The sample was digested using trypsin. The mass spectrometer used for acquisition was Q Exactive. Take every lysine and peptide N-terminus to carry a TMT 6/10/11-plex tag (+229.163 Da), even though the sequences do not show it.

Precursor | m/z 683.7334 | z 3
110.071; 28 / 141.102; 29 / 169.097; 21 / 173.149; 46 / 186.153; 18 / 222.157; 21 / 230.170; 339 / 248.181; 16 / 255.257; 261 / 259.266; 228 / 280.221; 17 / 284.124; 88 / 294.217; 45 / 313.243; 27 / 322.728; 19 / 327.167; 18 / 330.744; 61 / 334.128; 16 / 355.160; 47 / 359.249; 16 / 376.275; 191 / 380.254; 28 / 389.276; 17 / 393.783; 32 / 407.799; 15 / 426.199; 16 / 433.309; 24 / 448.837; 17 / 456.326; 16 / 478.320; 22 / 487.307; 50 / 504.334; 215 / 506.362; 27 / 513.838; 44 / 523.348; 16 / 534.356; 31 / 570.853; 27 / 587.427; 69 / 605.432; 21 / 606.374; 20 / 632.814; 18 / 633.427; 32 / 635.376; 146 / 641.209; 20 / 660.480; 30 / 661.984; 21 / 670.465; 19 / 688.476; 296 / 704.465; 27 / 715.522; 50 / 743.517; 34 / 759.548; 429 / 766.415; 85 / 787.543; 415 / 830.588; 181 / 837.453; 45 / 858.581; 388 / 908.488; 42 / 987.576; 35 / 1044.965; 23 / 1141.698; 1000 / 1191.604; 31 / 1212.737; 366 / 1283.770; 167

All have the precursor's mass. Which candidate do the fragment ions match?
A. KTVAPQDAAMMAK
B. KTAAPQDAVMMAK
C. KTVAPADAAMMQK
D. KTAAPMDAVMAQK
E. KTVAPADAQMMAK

Candidate C: KTVAPADAAMMQK.

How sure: 99%
Peak assignments:
* 376.275 = y1
* 504.334 = y2
* 635.376 = y3
* 766.415 = y4
* 837.453 = y5
* 908.488 = y6
* 1191.604 = y9
* 587.427 = b1
* 294.217 = b1 2+
* 688.476 = b2
* 787.543 = b3
* 858.581 = b4
* 478.320 = b5 2+
* 513.838 = b6 2+
* 1141.698 = b7
* 1212.737 = b8
* 1283.770 = b9
* 359.249 = y1-NH3
* 487.307 = y2-NH3
* 670.465 = b2-H2O
* 660.480 = a2
* 759.548 = a3
* 830.588 = a4
* 141.102 = AP-CO internal
* 169.097 = AP internal
* 284.124 = PAD internal
* 334.128 = AMM internal
* 355.160 = APAD internal
* 426.199 = PADAA internal
* 230.170 = whole tag